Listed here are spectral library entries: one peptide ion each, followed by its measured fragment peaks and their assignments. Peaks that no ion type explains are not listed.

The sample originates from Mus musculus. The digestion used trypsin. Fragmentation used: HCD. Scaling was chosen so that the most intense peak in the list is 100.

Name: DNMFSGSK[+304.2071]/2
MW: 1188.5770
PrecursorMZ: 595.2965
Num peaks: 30
120.081 12 imm. F
202.082 9 a(2)
207.113 2 int. FS-CO
212.067 11 b(2)-H2O
213.051 8 b(2)-NH3
230.077 100 b(2)
235.108 3 int. FS
251.121 8 int. MF-CO
279.116 3 int. MF
305.214 2 intact tag
332.701 1 y(4)-H2O²⁺
333.123 6 a(3)
343.107 3 b(3)-H2O
344.091 6 b(3)-NH3
361.117 23 b(3)
366.148 2 int. MFS
406.236 2 y(5)-H2O²⁺
451.320 20 y(1)
471.756 1 y(6)-H2O²⁺
480.192 1 a(4)
491.160 2 b(4)-NH3
508.186 2 b(4)
538.352 17 y(2)
577.363 2 y(3)-H2O
578.191 2 b(5)-NH3
664.395 7 y(4)-H2O
682.405 93 y(4)
811.464 5 y(5)-H2O
829.474 40 y(5)
960.516 3 y(6)
Confidence: high

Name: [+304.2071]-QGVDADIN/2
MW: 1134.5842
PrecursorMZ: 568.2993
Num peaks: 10
159.076 6 int. DA-CO
187.071 9 int. DA
302.099 10 int. DAD
433.274 15 b(1)
490.295 11 b(2)
589.362 21 b(3)
704.388 20 b(4)
775.427 8 b(5)
890.453 100 b(6)
1003.538 7 b(7)
Confidence: high

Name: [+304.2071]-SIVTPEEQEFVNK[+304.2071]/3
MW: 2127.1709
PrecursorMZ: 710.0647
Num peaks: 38
120.081 13 imm. F
199.108 7 int. TP
227.103 16 int. PE
230.114 2 int. EQ-CO
240.098 10 int. EQ-H2O
258.109 12 int. EQ
277.118 2 int. EF
305.214 6 intact tag
328.150 3 int. TPE
356.145 18 int. PEE
369.140 4 int. EEQ-H2O
387.151 3 int. EEQ
392.247 6 b(1)
451.320 23 y(1)
457.193 2 int. TPEE
477.336 2 a(2)
484.204 18 int. PEEQ
505.331 13 b(2)
548.337 7 y(2)-NH3
565.363 65 y(2)
576.405 2 a(3)
604.400 38 b(3)
613.246 14 int. PEEQE
647.406 3 y(3)-NH3
664.432 32 y(3)
677.452 2 a(4)
687.437 10 b(4)-H2O
705.447 100 b(4)
760.314 2 int. PEEQEF
794.474 2 y(4)-NH3
811.500 22 y(4)
903.546 2 a(6)
931.542 21 b(6)
940.543 9 y(5)
1032.590 2 a(7)
1060.585 22 b(7)
1188.643 5 b(8)
1317.689 7 b(9)
Confidence: high

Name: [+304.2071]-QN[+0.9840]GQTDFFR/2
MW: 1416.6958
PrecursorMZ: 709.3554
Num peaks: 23
120.081 33 imm. F
158.092 9 y(1)-NH3
175.119 35 y(1)
305.161 11 y(2)-NH3
305.214 6 intact tag
322.187 4 y(2)
433.274 11 b(1)
452.230 5 y(3)-NH3
469.256 85 y(3)
548.301 34 b(2)
567.255 3 y(4)-NH3
584.283 5 y(4)
605.323 3 b(3)
685.333 4 y(5)
700.350 8 parent-H2O²⁺
700.842 8 parent-NH3²⁺
733.380 11 b(4)
834.426 5 b(5)
870.410 100 y(7)
931.446 3 b(6)-H2O
949.455 58 b(6)
985.437 15 y(8)
1096.528 16 b(7)
Confidence: high

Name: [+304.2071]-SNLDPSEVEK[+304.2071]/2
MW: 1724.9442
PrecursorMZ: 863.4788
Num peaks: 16
305.215 12 intact tag
392.244 19 b(1)
451.321 22 y(1)
506.290 12 b(2)
580.363 9 y(2)
619.373 8 b(3)
659.345 7 y(9)-NH3²⁺
679.432 15 y(3)
734.400 85 b(4)
854.477 12 parent-H2O²⁺
974.545 7 y(6)-H2O
992.556 100 y(6)
1047.527 9 b(7)
1107.587 7 y(7)
1146.596 8 b(8)
1275.644 6 b(9)
Confidence: high

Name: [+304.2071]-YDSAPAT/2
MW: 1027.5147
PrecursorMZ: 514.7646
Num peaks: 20
120.065 5 y(1)
141.102 21 int. AP-CO
169.097 28 int. AP
173.092 12 y(2)-H2O
191.103 3 y(2)
270.145 29 y(3)-H2O
288.155 29 y(3)
305.214 1 intact tag
440.283 1 a(1)
468.278 5 b(1)
505.760 2 parent-H2O²⁺
583.305 14 b(2)
642.342 3 a(3)
652.326 13 b(3)-H2O
670.336 38 b(3)
713.378 26 a(4)
723.363 13 b(4)-H2O
741.371 100 b(4)
881.469 1 a(6)
909.464 4 b(6)
Confidence: high